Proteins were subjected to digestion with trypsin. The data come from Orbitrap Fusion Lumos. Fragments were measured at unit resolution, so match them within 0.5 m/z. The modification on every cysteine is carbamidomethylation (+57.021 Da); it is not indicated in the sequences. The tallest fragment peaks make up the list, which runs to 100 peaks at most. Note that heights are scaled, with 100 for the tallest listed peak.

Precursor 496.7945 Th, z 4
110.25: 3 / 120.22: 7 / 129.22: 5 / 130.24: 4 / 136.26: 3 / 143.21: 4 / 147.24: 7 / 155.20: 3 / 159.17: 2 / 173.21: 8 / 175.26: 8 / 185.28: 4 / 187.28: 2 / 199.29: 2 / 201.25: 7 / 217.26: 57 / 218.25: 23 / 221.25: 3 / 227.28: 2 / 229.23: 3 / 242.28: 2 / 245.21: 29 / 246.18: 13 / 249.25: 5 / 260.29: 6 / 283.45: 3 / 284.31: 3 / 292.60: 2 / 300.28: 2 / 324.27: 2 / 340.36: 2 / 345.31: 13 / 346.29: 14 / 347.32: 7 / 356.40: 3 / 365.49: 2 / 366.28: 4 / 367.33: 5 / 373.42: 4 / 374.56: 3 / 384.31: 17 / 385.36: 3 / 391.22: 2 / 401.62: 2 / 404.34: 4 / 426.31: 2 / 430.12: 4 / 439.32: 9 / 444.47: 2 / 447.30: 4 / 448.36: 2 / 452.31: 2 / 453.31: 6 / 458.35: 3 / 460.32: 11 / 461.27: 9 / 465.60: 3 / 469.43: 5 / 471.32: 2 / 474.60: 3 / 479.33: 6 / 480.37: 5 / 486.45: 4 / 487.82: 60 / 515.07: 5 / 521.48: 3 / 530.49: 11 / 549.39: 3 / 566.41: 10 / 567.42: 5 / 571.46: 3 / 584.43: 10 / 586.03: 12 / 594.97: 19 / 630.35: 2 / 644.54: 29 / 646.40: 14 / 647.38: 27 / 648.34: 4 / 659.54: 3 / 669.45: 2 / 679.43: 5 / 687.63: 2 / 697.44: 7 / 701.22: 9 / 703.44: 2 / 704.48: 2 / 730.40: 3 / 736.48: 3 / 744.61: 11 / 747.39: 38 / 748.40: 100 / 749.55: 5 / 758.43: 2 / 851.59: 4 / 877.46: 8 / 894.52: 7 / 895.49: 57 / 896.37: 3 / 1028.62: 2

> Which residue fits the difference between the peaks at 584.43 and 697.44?
The two peaks differ by 113.01; this matches leucine or isoleucine (L/I), residue mass 113.08.

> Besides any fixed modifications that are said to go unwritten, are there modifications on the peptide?
Yes, an acetaldehyde adduct on the N-terminus.

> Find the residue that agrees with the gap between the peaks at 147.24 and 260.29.
The residue matching the gap of 113.05 is leucine or isoleucine (L/I), residue mass 113.08.

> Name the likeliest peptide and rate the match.
(+26.02)-KGTAISLVEAHDHLLLLK (probable)

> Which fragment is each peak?
y1 147.24, y2 260.29, y3 373.42, y4 486.45, y6 736.48, y7 851.59, y9^2 530.49, y10^2 594.97, y11^2 644.54, y12^2 701.22, y13^2 744.61, b1 155.20, b4 384.31, b6 584.43, b7 697.44, b6-H2O 566.41, y10-H2O^2 or y16-H2O^3 586.03, b4+i 385.36

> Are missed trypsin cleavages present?
1 missed: after K1.

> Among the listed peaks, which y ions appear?
y1, y2, y3, y4, y6, y7, y9, y10, y11, y12 and y13.

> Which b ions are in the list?
b1, b4, b6 and b7.

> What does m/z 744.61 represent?
Identity of m/z 744.61: y13^2 - the last 13 residues (SLVEAHDHLLLLK), charge 2+.